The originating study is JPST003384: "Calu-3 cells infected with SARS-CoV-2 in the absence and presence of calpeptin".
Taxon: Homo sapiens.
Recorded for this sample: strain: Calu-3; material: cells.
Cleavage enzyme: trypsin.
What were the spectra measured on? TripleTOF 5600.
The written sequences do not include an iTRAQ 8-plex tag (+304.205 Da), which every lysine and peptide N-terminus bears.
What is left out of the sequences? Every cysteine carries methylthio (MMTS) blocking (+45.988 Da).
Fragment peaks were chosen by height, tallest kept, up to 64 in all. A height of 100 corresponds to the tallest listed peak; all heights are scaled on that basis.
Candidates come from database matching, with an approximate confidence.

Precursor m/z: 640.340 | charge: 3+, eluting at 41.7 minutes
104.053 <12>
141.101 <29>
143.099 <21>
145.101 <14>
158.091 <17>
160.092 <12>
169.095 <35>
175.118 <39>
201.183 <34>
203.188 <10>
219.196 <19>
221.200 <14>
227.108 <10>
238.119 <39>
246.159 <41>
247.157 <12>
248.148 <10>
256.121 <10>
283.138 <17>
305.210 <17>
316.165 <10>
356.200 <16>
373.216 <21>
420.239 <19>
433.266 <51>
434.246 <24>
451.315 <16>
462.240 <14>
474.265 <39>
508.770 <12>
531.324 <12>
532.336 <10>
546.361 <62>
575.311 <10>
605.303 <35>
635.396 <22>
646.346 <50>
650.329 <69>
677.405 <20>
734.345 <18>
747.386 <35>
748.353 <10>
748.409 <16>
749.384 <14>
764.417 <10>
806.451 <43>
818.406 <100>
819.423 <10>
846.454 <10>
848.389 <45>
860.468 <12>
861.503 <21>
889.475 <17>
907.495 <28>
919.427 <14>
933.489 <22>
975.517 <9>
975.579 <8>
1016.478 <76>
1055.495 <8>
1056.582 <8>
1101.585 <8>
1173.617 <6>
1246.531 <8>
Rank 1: ESEPAPASVTALTDAR
Certainty: 99%
Modifications: only the fixed ones
Theoretical neutral mass: 1917.9950 Da
Explained intensity: 30%
Backbone bonds with an ion: 10 of 15
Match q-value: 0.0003
From protein: Heat shock factor protein 1 (HSF1, Q00613)
Residues: 337-352
Species: Homo sapiens
Order not shown by the fragments: S2-E3, P6-A7, V9-T10, L12-D14
Interpreted peaks: {"175.118": "y1", "246.159": "y2", "575.311": "y5", "646.346": "y6", "846.454": "y8", "933.489": "y9", "1101.585": "y11", "434.246": "b1", "650.329": "b3", "747.386": "b4", "818.406": "b5", "158.091": "y1-NH3", "305.210": "whole tag"}